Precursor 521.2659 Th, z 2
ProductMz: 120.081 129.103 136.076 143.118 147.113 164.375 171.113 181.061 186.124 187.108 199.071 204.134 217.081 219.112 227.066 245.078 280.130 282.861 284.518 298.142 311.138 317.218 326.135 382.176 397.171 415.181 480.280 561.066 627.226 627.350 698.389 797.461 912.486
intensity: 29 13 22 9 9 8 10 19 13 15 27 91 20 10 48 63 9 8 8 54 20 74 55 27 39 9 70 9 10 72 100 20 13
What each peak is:
* 147.11 = y(1) +K
* 204.13 = y(2) +G
* 317.22 = y(3) +L
* 480.28 = y(4) +Y
* 627.35 = y(5) +F
* 698.39 = y(6) +A
* 797.46 = y(7) +V
* 912.49 = y(8) +D
* 245.08 = b(2) +ED
* 415.18 = b(4) +VA
* 129.10 = y(1)-H2O
* 186.12 = y(2)-H2O
* 187.11 = y(2)-NH3
* 227.07 = b(2)-H2O
* 326.14 = b(3)-H2O
* 397.17 = b(4)-H2O
* 217.08 = a(2)
* 143.12 = internal-VA-CO
* 171.11 = internal-VA
* 219.11 = internal-AF
* 311.14 = internal-FY
* 382.18 = internal-AFY
* 120.08 = imm F
* 136.08 = imm Y
Interpretation: EDVAFYLGK
P(correct): 0.99
Elemental formula: C49H72N10O15
Theoretical neutral mass: 1040.5179 Da
Precursor error: -0.6 ppm
Intensity explained: 85%
Bonds covered: 8 of 8
Taxon: Hypsibius exemplaris
Neutral mass: 1040.517 Da
Order not fixed by the main ion series: none

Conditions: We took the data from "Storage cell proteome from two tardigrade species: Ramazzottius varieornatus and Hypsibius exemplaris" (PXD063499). Species listed for the study: Ramazzottius varieornatus and Hypsibius exemplaris. Sample conditions: material: storage cells; treatment: starved 48 h. Digestion of the proteins employed trypsin. Instrument: Orbitrap Exploris 480; fragmentation: HCD.